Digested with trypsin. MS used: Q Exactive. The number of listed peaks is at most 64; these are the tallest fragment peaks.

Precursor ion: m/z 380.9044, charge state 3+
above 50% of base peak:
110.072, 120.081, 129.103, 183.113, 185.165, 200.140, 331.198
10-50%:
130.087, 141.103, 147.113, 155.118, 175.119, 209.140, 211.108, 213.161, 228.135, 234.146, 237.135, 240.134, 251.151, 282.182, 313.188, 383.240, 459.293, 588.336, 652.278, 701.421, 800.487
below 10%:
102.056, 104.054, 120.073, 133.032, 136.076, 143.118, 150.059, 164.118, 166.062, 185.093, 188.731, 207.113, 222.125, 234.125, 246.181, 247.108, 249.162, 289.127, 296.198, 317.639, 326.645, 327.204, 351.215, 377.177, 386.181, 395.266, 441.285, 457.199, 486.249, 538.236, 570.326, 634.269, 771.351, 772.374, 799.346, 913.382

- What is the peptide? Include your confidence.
  LNIVIEKPSK, very strong

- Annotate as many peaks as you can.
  {"y1": 147.113, "y2": 234.146, "y3": 331.198, "y4": 459.293, "y5": 588.336, "y6": 701.421, "y6 2+": 351.215, "y7": 800.487, "b2": 228.135, "y1-H2O": 129.103, "y1-NH3": 130.087, "y3-H2O": 313.188, "y4-H2O": 441.285, "y5-H2O": 570.326, "b2-NH3": 211.108, "a2": 200.140, "internal NIV": 327.204, "immonium E": 102.056}

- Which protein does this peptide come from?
  Regulatory protein suaprga1 (NCU06086, Q7S486), residues 163 to 172.